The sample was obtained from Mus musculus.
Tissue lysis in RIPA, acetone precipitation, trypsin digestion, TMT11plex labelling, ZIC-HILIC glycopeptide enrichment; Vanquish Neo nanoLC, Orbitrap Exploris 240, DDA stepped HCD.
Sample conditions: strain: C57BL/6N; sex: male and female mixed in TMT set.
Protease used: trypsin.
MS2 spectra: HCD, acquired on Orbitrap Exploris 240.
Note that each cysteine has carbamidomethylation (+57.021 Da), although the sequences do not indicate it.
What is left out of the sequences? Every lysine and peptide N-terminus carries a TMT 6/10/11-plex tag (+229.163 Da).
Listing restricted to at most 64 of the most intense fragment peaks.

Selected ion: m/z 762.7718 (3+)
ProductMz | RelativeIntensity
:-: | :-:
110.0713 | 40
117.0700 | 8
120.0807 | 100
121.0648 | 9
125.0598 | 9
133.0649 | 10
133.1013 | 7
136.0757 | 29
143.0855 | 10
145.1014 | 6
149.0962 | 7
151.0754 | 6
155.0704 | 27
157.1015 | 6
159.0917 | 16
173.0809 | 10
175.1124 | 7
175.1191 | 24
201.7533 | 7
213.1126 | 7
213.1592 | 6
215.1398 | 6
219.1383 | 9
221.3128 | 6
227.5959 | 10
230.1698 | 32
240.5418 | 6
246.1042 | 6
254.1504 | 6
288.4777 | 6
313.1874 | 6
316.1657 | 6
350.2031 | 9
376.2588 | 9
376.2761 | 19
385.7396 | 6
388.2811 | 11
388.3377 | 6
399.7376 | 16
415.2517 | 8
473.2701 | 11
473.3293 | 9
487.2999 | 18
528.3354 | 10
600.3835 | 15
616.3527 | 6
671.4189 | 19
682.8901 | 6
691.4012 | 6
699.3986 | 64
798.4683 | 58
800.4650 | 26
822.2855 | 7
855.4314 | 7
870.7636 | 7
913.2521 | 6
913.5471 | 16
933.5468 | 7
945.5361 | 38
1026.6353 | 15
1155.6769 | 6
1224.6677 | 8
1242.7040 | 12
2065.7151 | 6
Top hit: NALGNVFVSELLEALAQLR
Confidence: confident
Close rivals: none close
PTMs: only the fixed ones
Elemental formula: C100[13C]4H173N26[15N]O30
Monoisotopic mass: 2285.2946 Da
Mass error: -0.5 ppm
Explained intensity: 51%
Bonds covered: 14 of 18
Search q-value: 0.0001
Taxon: Mus musculus
Precursor neutral mass: 2285.294 Da
Assigned peaks: 120.0807 (imm F), 699.3986 (b5), 798.4683 (b6), 945.5361 (b7), 230.1698 (tag ion), 800.4650 (y7), 175.1191 (y1), 671.4189 (y6), 487.2999 (y4), 913.5471 (y8), 600.3835 (y5), 1026.6353 (y9), 1242.7040 (y11), 528.3354 (b3), 415.2517 (b2), 313.1874 (int. LAQ), 1155.6769 (y10)